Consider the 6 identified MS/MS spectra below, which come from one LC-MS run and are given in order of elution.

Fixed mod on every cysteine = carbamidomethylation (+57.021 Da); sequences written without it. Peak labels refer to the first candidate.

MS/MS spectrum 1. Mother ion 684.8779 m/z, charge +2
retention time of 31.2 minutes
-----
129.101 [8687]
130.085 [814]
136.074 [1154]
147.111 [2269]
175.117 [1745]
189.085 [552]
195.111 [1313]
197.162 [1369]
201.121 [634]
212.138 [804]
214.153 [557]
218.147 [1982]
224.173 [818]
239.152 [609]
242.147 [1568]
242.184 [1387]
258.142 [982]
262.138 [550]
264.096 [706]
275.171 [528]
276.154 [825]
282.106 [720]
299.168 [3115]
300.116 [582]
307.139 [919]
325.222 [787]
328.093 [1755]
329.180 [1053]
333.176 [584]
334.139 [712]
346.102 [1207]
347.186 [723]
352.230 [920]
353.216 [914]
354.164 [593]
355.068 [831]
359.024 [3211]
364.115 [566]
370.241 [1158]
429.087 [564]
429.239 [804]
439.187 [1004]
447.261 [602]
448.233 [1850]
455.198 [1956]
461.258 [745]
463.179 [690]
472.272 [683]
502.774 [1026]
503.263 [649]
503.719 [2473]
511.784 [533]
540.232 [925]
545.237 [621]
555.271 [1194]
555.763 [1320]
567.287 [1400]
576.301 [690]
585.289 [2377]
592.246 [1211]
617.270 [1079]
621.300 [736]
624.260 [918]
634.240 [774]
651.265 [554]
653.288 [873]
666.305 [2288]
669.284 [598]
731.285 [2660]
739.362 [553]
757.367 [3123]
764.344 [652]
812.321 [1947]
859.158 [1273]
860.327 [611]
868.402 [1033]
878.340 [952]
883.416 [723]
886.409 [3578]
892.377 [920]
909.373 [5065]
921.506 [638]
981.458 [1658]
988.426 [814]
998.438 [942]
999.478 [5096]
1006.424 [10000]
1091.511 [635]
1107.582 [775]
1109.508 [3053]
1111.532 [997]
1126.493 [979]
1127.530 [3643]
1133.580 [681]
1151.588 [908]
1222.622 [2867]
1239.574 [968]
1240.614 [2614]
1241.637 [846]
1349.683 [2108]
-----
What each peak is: 147.11 is y(1) +K | 218.15 is y(2) +A | 347.19 is y(3) +E | 448.23 is y(4) +T | 585.29 is y(5) +H | 757.37 is y(7) +AT | 886.41 is y(8) +E | 242.18 is b(2) +KL | 370.24 is b(3) +Q | 921.51 is b(8) | 461.26 is b(8)(2+) | 511.78 is b(9)(2+) +T | 1151.59 is b(10) +E | 576.30 is b(10)(2+) | 1222.62 is b(11) +A | 129.10 is y(1)-18 | 130.09 is y(1)-17 | 201.12 is y(2)-17 | 329.18 is y(3)-18 | 567.29 is y(5)-18 | 739.36 is y(7)-18 | 868.40 is y(8)-18 | 555.27 is y(10)-18(2+) | 555.76 is y(10)-17(2+) | 224.17 is b(2)-18 | 352.23 is b(3)-18 | 353.22 is b(3)-17 | 502.77 is b(9)-18(2+) | 503.26 is b(9)-17(2+) | 1133.58 is b(10)-18
Plausible peptides:
1. KLQLEATHTEAK 99%
Stretches of unproven order: K1-L2, A6-T7
Likely also present: KIQDEEAEHIR [z=2] - 175.12 is y(1) | 883.42 is y(7) | 998.44 is y(8) | 1126.49 is y(9) | 1239.57 is y(10)

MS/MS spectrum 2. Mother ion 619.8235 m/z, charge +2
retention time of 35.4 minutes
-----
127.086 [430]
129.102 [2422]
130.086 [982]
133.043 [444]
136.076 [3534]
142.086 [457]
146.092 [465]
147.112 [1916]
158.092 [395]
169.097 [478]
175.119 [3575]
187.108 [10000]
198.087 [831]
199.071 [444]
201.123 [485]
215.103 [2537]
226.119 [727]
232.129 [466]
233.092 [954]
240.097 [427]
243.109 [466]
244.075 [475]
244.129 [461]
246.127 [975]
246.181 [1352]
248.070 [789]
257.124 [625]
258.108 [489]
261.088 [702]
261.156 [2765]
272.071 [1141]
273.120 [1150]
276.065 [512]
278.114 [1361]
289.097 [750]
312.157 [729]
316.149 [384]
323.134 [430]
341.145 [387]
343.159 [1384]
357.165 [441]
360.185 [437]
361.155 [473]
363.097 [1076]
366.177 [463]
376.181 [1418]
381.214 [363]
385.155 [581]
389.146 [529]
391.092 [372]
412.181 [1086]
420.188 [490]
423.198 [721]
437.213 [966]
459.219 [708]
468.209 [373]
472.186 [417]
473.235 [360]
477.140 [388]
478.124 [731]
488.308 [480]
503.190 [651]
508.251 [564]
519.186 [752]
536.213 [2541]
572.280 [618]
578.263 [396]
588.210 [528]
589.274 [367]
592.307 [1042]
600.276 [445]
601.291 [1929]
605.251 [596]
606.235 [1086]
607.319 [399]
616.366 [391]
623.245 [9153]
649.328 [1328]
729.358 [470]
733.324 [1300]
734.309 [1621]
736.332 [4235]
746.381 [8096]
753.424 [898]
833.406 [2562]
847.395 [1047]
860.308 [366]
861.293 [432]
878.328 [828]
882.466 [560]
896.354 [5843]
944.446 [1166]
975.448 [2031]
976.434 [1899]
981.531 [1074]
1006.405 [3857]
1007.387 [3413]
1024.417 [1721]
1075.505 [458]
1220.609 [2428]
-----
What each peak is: 147.11 is y(1) +K | 246.18 is y(2) +V | 488.31 is y(4) +LE | 616.37 is y(5) +Q | 753.42 is y(6) +H | 882.47 is y(7) +E | 981.53 is y(8) +V | 258.11 is b(2) +QE | 129.10 is y(1)-18 | 130.09 is y(1)-17 | 240.10 is b(2)-18 | 468.21 is b(4)-18 | 733.32 is b(6)-18 | 734.31 is b(6)-17 | 847.40 is b(7)-17 | 975.45 is b(8)-18 | 976.43 is b(8)-17 | 1075.51 is b(9)-17
Plausible peptides:
1. QEVEHQLEVK 90%
Stretches of unproven order: Q1-E2, L7-E8
Likely also present: DVQCISCDNK [z=2] - 215.10 is b(2) | 261.16 is y(2) | 343.16 is b(3) | 376.18 is y(3) | 503.19 is b(4) | 536.21 is y(4) | 623.25 is y(5) | 736.33 is y(6) | 896.35 is y(7) | 1024.42 is y(8)

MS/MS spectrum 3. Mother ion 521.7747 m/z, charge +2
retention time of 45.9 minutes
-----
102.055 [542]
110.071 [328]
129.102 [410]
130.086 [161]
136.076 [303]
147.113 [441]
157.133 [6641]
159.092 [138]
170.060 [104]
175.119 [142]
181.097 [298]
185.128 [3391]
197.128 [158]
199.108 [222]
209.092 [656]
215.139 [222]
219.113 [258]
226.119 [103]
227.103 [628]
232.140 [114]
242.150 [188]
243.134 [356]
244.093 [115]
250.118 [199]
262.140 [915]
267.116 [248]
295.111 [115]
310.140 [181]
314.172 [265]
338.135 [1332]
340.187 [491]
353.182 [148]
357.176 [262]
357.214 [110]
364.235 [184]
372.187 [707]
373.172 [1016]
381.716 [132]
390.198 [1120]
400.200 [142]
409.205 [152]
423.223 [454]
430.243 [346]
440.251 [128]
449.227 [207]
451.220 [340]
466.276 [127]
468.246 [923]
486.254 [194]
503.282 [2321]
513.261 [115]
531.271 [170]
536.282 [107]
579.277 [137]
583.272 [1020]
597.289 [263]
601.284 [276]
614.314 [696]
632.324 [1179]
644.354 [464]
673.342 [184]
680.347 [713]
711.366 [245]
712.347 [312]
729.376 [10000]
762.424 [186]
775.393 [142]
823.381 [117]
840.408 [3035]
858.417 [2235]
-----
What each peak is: 147.11 is y(1) +K | 262.14 is y(2) +D | 390.20 is y(3) +Q | 503.28 is y(4) +L | 632.32 is y(5) +E | 729.38 is y(6) +P | 858.42 is y(7) +E | 486.25 is y(8)(2+) +I | 185.13 is b(2) +AI | 314.17 is b(3) +E | 129.10 is y(1)-18 | 130.09 is y(1)-17 | 372.19 is y(3)-18 | 373.17 is y(3)-17 | 614.31 is y(5)-18 | 711.37 is y(6)-18 | 712.35 is y(6)-17 | 840.41 is y(7)-18 | 157.13 is a(2) | 513.26 is parent-17(2+) | 199.11 is int. EP-28 | 209.09 is int. EP-18 | 215.14 is int. IE-28 | 227.10 is int. EP | 242.15 is int. LQ | 243.13 is int. IE | 244.09 is int. QD | 340.19 is int. IEP | 357.18 is int. LQD | 468.25 is int. PELQ | 583.27 is int. PELQD | 102.06 is E immonium
Plausible peptides:
1. AIEPELQDK 99%
Stretches of unproven order: none

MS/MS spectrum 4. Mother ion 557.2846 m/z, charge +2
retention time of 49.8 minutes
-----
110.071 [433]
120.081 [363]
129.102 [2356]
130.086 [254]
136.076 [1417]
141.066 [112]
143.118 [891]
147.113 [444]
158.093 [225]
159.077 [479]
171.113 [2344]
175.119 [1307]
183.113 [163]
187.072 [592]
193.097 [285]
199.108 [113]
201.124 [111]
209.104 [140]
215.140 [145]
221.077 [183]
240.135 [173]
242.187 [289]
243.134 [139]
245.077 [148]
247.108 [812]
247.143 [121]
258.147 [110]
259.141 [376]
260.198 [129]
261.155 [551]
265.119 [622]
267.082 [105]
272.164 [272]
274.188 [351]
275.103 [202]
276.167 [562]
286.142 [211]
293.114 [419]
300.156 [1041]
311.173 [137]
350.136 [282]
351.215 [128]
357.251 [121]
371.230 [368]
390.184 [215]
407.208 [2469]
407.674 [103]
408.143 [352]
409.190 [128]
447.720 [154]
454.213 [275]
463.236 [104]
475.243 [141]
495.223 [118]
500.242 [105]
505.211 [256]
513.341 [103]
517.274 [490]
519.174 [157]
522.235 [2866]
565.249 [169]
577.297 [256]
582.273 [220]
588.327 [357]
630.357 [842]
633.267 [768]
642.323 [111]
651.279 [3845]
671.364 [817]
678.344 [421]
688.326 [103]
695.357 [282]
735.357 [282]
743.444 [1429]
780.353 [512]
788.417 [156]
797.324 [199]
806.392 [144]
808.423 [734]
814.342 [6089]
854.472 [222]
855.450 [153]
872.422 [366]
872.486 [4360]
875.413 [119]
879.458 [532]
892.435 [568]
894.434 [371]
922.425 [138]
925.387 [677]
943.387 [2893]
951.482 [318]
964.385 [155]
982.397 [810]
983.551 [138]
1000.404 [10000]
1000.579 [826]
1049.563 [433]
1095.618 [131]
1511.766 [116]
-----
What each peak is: 175.12 is y(1) +R | 475.24 is y(3) +WN | 588.33 is y(4) +I | 735.36 is y(5) +M(ox) | 872.42 is y(6) +H | 171.11 is b(2) +GI | 158.09 is y(1)-17 | 671.36 is y(5)-64 | 808.42 is y(6)-64 | 879.46 is y(7)-64 | 922.43 is b(8)-17 | 143.12 is a(2) | 110.07 is H immonium
Plausible peptides:
1. GIAHM(ox)IWNR 90%
Stretches of unproven order: G1-I2, W7-N8
Likely also present: LGEYEDMTR [z=2] - 276.17 is y(2) | 300.16 is b(3) | 407.21 is y(3) | 522.24 is y(4) | 651.28 is y(5) | 814.34 is y(6) | 943.39 is y(7) | 1000.40 is y(8)

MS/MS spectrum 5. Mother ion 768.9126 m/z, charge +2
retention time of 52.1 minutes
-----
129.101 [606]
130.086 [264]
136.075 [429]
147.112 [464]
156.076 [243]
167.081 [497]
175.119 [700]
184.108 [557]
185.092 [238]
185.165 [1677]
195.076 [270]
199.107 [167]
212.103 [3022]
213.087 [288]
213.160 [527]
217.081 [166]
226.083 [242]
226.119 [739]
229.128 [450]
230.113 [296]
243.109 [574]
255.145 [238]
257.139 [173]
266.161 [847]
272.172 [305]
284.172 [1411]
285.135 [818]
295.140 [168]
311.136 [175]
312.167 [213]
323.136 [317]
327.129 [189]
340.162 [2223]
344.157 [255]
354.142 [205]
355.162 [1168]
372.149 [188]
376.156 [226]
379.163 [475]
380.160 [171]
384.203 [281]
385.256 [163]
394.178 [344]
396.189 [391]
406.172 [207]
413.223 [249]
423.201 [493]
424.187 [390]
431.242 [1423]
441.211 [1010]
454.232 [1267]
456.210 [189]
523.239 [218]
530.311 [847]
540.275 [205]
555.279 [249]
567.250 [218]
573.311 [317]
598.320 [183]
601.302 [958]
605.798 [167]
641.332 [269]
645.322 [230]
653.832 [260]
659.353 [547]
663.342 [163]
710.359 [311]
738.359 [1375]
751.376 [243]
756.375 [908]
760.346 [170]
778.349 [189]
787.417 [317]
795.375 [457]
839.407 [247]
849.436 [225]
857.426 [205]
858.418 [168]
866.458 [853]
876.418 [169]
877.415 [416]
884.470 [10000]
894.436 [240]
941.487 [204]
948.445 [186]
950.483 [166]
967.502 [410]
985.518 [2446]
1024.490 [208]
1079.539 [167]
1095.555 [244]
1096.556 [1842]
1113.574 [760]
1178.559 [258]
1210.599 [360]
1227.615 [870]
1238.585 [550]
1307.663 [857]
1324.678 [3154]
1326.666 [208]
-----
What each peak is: 147.11 is y(1) +K | 284.17 is y(2) +H | 431.24 is y(3) +F | 530.31 is y(4) +V | 659.35 is y(5) +E | 787.42 is y(6) +Q | 884.47 is y(7) +P | 985.52 is y(8) +T | 1113.57 is y(9) +Q | 1227.62 is y(10) +N | 1324.68 is y(11) +P | 213.16 is b(2) +IV | 129.10 is y(1)-18 | 130.09 is y(1)-17 | 266.16 is y(2)-18 | 641.33 is y(5)-18 | 866.46 is y(7)-18 | 967.50 is y(8)-18 | 1095.56 is y(9)-18 | 1096.56 is y(9)-17 | 1210.60 is y(10)-17 | 605.80 is y(10)-17(2+) | 1307.66 is y(11)-17 | 653.83 is y(11)-18(2+) | 185.17 is a(2) | 184.11 is int. PN-28 | 199.11 is int. TP | 212.10 is int. PN | 226.12 is int. PQ | 230.11 is int. QT | 243.11 is int. NQ | 257.14 is int. FH-28 | 285.14 is int. FH | 340.16 is int. PNQ | 344.16 is int. NQT | 355.16 is int. PQE | 384.20 is int. VFH | 441.21 is int. PNQT | 454.23 is int. PQEV | 456.21 is int. TPQE | 601.30 is int. PQEVF | 738.36 is int. PQEVFH
Plausible peptides:
1. IVPNQTPQEVFHK 99%
Stretches of unproven order: I1-V2

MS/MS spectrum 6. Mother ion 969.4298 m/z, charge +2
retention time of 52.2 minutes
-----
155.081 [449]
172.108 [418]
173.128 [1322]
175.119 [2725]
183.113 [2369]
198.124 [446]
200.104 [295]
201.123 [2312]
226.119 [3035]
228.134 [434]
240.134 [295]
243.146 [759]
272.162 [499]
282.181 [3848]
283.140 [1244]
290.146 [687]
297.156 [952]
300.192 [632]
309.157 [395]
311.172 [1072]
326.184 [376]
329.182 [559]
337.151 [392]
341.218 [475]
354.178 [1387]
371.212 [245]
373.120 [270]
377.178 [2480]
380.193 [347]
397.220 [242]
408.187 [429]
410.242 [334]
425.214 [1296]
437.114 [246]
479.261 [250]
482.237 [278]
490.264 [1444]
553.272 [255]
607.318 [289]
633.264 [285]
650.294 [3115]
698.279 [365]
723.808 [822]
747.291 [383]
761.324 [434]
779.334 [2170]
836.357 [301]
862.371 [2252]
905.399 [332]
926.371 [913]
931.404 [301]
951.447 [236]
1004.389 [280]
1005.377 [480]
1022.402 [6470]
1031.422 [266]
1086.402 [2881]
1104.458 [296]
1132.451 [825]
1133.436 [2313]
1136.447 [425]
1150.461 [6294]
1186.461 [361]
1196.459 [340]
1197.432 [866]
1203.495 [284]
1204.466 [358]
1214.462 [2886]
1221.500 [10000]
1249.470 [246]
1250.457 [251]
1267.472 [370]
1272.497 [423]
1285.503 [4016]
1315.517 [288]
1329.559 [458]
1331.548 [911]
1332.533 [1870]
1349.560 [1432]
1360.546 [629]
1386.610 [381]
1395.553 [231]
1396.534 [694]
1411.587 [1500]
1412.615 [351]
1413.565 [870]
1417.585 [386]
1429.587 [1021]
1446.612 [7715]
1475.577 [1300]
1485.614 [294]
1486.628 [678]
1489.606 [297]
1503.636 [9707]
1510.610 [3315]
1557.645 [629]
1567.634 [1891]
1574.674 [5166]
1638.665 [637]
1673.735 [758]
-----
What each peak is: 175.12 is y(1) +R | 290.15 is y(2) +D | 377.18 is y(3) +S | 490.26 is y(4) +L | 650.29 is y(5) +C | 779.33 is y(6) +E | 926.37 is y(7) +M(ox) | 1086.40 is y(8) +C | 1214.46 is y(9) +Q | 1285.50 is y(10) +A | 1413.57 is y(11) +Q | 1510.61 is y(12) +P | 1567.63 is y(13) +G | 1638.67 is y(14) +A | 201.12 is b(2) +VT | 300.19 is b(3) +V | 633.26 is y(5)-17 | 761.32 is y(6)-18 | 862.37 is y(7)-64 | 1022.40 is y(8)-64 | 1150.46 is y(9)-64 | 1196.46 is y(9)-18 | 1197.43 is y(9)-17 | 1221.50 is y(10)-64 | 1349.56 is y(11)-64 | 1395.55 is y(11)-18 | 1396.53 is y(11)-17 | 698.28 is y(11)-18(2+) | 1446.61 is y(12)-64 | 747.29 is y(12)-17(2+) | 1503.64 is y(13)-64 | 1574.67 is y(14)-64 | 1673.74 is y(15)-64 | 183.11 is b(2)-18 | 282.18 is b(3)-18 | 410.24 is b(5)-18 | 173.13 is a(2) | 226.12 is int. AGP | 228.13 is int. VAG | 272.16 is int. TVA | 283.14 is int. GPQ | 297.16 is int. PQA | 329.18 is int. TVAG | 354.18 is int. AGPQ | 425.21 is int. PQAQ | 437.11 is int. CM(ox)E
Plausible peptides:
1. VTVAGPQAQCM(ox)ECLSDR 99%
Stretches of unproven order: V1-T2

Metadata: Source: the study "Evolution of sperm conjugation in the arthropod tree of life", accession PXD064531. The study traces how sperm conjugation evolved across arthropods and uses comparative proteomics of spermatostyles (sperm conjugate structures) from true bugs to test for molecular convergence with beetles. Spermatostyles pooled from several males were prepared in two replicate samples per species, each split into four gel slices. Sample details: organism: Cuerna striata; material: spermatostyles (pooled from several males); extract: SDS-PAGE gel slice, in-gel tryptic digest; fraction: gel slice 3. Peptides were generated by digestion with trypsin. Source instrument: Orbitrap Fusion Lumos.